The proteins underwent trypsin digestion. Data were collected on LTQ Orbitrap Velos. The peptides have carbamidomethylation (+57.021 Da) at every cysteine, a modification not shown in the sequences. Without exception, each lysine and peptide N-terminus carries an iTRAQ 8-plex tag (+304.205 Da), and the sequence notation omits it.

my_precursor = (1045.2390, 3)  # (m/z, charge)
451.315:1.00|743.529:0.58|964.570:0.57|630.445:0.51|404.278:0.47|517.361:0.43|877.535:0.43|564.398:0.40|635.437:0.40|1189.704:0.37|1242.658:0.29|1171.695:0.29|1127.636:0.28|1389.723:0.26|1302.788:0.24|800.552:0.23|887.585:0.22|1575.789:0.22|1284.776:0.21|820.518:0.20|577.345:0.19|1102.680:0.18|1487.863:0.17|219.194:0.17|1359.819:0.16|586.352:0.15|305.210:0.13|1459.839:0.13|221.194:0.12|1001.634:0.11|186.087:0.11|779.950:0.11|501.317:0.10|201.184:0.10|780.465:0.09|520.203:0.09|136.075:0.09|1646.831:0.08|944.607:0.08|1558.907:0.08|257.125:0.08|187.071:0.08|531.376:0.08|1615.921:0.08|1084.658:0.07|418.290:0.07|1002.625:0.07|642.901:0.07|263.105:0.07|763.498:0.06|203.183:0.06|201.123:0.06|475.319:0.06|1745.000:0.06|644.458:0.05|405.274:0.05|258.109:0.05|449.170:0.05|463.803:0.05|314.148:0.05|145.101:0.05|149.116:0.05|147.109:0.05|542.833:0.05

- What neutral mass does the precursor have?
  Computed: 3132.695 Da. Method: (m/z − 1.00728) × 3.

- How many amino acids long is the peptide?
  Residues: 26.

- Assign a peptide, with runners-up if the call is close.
  #1 VLLLGSGGTSIGQAGEFDYSGGQAIK [secure, 99%]

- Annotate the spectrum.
  immonium Y 136.075
internal GQ 186.087
internal GE 187.071
internal SI 201.123
internal GQA 257.125
internal AGE 258.109
intact tag 305.210
b1 404.278
y1 451.315
b2 517.361
y2 564.398
b3 630.445
y3 635.437
b4 743.529
y4 763.498
b5 800.552
y5 820.518
y6 877.535
b6 887.585
b7 944.607
y7 964.570
b8 1001.634
b9-H2O 1084.658
b9 1102.680
y8 1127.636
b10-H2O 1171.695
b10 1189.704
y9 1242.658
b11-H2O 1284.776
b11 1302.788
b12 1359.819
y10 1389.723
b13 1487.863
b14 1558.907
y12 1575.789
b15 1615.921
y13 1646.831

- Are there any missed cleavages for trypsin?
  Zero missed sites.

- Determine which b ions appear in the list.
  b1, b2, b3, b4, b5, b6, b7, b8, b9, b10, b11, b12, b13, b14 and b15.

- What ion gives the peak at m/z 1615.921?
  The peak at m/z 1615.921 is the ion b15, which here means the first 15 residues (VLLLGSGGTSIGQAG), charge 1+.